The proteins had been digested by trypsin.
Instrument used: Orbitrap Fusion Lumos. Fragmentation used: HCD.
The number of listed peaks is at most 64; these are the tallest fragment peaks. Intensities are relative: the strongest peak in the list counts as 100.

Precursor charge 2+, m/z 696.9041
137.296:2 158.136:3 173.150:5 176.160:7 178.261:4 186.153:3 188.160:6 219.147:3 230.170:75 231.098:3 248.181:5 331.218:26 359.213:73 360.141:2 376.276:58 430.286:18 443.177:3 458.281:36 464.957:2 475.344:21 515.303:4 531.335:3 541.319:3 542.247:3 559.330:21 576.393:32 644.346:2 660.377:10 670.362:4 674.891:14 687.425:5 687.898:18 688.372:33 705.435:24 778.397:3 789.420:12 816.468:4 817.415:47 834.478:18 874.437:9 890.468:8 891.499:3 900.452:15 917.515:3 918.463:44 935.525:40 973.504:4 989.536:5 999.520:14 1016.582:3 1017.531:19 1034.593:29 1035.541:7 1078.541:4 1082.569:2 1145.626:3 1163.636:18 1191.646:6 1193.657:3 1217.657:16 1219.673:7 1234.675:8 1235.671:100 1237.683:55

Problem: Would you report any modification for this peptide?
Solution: Yes. Modification(s): a TMT 6/10/11-plex tag on the N-terminus and a TMT 6/10/11-plex tag on K8.

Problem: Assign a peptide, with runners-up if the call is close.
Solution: [TMT6plex]-EVTEETVK[TMT6plex] (99%)

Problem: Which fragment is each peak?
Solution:
ion	m/z
intact tag	230.170
b1	359.213
y1	376.276
b5	817.415
b6	918.463
y6	935.525
b2	458.281
b4	688.372
y3	576.393
y7	1034.593
a1	331.218
y4	705.435
y2	475.344
b3	559.330
b7	1017.531
a2	430.286
p-H2O^2	687.898
y5	834.478
b6-H2O	900.452
b7-H2O	999.520
a5	789.420
a4	660.377
a6	890.468
a7	989.536
y4-H2O	687.425
b4-H2O	670.362
y5-H2O	816.468
a3	531.335
b3-H2O	541.319
y6-H2O	917.515
y7-H2O	1016.582
internal TE	231.098
internal TEE	360.141

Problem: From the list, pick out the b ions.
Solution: b1, b2, b3, b4, b5, b6 and b7.

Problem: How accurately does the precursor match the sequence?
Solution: The error is +1.6 ppm relative to the theoretical m/z of 696.9030.